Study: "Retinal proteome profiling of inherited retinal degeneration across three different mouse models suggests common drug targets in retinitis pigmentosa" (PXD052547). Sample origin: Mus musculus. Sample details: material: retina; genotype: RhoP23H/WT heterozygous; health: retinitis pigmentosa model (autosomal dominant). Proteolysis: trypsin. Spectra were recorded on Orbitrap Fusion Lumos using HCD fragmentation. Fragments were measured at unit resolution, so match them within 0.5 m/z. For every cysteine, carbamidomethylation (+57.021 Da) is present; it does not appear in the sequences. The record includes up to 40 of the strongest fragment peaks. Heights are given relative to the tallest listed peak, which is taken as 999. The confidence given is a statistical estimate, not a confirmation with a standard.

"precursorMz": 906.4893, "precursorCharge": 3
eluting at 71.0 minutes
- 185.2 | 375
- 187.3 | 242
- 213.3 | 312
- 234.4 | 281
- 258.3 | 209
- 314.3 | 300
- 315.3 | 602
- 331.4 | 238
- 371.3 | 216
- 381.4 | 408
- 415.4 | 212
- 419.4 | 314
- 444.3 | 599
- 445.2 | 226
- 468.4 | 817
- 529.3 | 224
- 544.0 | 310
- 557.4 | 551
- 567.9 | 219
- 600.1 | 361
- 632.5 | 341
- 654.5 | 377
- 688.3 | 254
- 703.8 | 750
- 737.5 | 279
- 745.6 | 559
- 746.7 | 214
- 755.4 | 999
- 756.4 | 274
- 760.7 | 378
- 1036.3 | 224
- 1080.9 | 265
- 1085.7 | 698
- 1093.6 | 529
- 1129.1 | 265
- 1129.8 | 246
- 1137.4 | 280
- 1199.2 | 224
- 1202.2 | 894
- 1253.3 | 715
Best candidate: VLTFALSEEVRPQDTVSVIGGVAGGSK selected as M+1
Confidence in the match: high
Calculated monoisotopic mass: 2715.4443 Da; Measured neutral mass: 2716.446 Da (M+1 peak)
Annotated peaks: 185.2 = a(2); 213.3 = b(2); 234.4 = y(2); 314.3 = b(3); 331.4 = y(4)-NH3; 419.4 = y(5); 632.5 = y(8); 688.3 = y(15)++; 745.6 = y(9); 746.7 = y(9) 13C; 1093.6 = y(22)++; 1129.1 = y(23)++; 1202.2 = y(24)++